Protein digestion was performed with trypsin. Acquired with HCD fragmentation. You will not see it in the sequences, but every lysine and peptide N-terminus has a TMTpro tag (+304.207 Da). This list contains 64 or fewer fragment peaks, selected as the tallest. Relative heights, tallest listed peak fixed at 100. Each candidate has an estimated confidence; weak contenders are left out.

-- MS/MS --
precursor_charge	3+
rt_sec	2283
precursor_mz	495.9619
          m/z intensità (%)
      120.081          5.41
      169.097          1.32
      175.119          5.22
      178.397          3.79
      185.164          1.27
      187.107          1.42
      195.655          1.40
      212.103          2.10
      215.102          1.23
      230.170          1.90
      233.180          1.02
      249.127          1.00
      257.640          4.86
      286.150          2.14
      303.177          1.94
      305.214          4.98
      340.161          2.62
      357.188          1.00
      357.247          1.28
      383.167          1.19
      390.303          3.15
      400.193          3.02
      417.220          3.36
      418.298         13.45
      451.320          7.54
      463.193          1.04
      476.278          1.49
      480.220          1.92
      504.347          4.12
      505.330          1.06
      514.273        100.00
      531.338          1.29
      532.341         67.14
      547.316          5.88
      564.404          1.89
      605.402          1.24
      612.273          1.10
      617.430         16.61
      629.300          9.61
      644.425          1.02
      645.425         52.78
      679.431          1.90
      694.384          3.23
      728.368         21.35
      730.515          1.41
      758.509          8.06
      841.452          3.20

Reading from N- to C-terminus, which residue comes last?
Arginine (R)

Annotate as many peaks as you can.
175.119  y1
303.177  y2
417.220  y3
514.273  y4
257.640  y4++
629.300  y5
728.368  y6
841.452  y7
418.298  b1
532.341  b2
645.425  b3
758.509  b4
286.150  y2-NH3
400.193  y3-NH3
249.127  y4-NH3++
612.273  y5-NH3
390.303  a1
504.347  a2
617.430  a3
730.515  a4
187.107  internal-VD-CO
212.103  internal-PN
215.102  internal-VD
340.161  internal-PNQ
305.214  intact tag

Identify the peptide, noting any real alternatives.
1. LNLIVDPNQR [firm, 99%]

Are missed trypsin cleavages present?
No site was missed.